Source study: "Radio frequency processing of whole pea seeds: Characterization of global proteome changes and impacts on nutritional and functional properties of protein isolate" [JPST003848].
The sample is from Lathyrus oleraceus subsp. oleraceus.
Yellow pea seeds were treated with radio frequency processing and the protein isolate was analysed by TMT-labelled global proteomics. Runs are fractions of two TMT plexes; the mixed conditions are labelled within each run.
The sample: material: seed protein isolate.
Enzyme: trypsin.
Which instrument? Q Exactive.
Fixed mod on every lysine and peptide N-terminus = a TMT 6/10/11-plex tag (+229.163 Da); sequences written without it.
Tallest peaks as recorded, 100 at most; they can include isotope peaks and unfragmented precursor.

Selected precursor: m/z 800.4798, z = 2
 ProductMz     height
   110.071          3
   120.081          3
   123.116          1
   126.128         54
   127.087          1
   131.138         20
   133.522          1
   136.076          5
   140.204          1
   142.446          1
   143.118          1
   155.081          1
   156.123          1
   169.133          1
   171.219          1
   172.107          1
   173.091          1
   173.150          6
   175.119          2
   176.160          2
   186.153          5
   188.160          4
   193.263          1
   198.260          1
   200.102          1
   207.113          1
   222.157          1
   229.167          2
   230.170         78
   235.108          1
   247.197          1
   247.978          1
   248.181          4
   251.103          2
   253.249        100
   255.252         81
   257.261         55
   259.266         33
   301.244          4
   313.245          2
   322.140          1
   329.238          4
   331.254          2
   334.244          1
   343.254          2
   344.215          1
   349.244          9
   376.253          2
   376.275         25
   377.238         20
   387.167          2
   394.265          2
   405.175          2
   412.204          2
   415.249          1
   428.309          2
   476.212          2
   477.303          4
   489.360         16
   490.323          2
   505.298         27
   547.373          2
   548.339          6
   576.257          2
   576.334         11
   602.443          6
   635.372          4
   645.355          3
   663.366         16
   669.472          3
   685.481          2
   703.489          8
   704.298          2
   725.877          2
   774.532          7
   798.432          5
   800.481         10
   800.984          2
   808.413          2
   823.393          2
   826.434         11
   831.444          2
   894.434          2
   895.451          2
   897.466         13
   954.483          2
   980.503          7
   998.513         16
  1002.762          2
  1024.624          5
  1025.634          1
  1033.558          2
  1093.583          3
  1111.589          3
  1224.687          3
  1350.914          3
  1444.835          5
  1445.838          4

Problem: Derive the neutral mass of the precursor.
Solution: The calculation (m/z − 1.00728) × 2 returns 1598.945 Da.

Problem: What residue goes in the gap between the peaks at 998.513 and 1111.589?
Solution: Spacing 113.076 -> leucine or isoleucine (L/I), residue mass 113.084.

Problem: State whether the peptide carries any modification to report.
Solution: None.

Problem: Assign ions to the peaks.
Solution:
120.081: F immonium
126.128: reporter ion
131.138: reporter ion
136.076: Y immonium
230.170: tag ion
322.140: int(ASY)
349.244: a1
376.275: y1
377.238: b1
477.303: a2
489.360: y2
505.298: b2
548.339: y8^2
576.334: b3
602.443: y3
635.372: a4
645.355: b4-H2O
663.366: b4
685.481: y4-H2O
703.489: y4
774.532: y5
798.432: a5
800.481: p^2
800.984: p^2 M+1
808.413: b5-H2O
826.434: b5
897.466: b6
980.503: b7-H2O
998.513: b7
1024.624: y7
1025.634: y7 M+1
1093.583: b8-H2O
1111.589: b8
1224.687: b9

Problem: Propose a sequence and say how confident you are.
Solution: {"FQASYATILK": "confident, 99%"}

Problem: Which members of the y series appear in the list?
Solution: y1, y2, y3, y4, y5, y7 and y8.

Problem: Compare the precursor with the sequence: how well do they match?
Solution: The calculated m/z equals 800.4792; accordingly, the error equals +0.8 ppm.